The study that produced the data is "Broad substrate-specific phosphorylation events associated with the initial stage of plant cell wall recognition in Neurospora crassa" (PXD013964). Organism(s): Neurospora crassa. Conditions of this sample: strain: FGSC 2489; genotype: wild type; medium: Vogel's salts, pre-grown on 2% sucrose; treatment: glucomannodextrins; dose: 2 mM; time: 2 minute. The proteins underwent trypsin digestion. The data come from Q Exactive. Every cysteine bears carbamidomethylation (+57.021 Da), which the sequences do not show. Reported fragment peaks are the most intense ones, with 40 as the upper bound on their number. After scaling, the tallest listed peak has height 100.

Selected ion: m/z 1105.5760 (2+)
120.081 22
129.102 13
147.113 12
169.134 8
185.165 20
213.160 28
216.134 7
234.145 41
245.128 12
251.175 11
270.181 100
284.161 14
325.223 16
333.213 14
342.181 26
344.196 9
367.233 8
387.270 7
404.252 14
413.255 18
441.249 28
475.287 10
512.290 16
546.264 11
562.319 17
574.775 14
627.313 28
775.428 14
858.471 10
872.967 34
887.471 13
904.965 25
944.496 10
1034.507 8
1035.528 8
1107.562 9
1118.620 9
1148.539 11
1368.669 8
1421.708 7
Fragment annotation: b3 (270.181), y2 (234.145), y18-CH4SO 2+ (872.967), internal-PPFV (441.249), internal-PPFVAD (627.313), b2 (213.160), internal-PPF (342.181), y18 2+ (904.965), imm. F (120.081), a2 (185.165), y6 (562.319), internal-PPFVA (512.290), y4 (404.252), y3 (333.213), y9 (775.428), y1-H2O (129.102), y1 (147.113), internal-PF (245.128), y10-CH4SO (858.471), y5 (475.287), y12-CH4SO (1118.620), internal-PFV (344.196), y14 (1368.669), y2-H2O (216.134)
What it could be:
- VLGMPPFVADFLM[Oxidation]GGVSAAVSK at M+1: good
Mods: oxidation on M13
Chemical formula: C101H161N23O28S2
Monoisotopic mass: 2208.1323 Da
Matched intensity: 75%
Cleavages seen: 11 of 21